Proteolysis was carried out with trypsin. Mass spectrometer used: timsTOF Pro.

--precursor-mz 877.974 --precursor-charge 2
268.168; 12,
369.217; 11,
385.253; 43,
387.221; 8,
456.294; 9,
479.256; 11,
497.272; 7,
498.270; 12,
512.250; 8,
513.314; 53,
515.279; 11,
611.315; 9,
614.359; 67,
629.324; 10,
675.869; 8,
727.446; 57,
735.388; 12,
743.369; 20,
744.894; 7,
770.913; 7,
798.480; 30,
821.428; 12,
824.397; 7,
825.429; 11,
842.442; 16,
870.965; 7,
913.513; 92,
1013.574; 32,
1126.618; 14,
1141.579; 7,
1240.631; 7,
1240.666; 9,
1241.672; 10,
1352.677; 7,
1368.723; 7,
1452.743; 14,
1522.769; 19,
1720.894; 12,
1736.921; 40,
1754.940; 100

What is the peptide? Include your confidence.
* ITATQNNVDALTGAPIR: 0.99

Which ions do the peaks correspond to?
1754.940  parent
913.513  y9
614.359  y6
727.446  y7
513.314  y5
385.253  y3
798.480  y8
743.369  b7
842.442  b8
1452.743  y14-NH3
1126.618  y11
735.388  y14 2+
821.428  y16 2+
268.168  b3-H2O
515.279  b5
369.217  b4-H2O
629.324  b6
1241.672  y12 isotope
611.315  b6-H2O
456.294  y4
1240.666  y12
387.221  b4
675.869  y13-H2O 2+
770.913  y15 2+
1141.579  b11
497.272  b5-H2O
1352.677  b14-H2O
1368.723  y13

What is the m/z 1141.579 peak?
Ion b11 is the peak at m/z 1141.579: the first 11 residues (ITATQNNVDAL), charge 1+.

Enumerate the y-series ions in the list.
y3, y4, y5, y6, y7, y8, y9, y11, y12, y13, y14, y15 and y16.

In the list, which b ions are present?
b4, b5, b6, b7, b8 and b11.

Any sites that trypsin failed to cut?
No missed cleavages.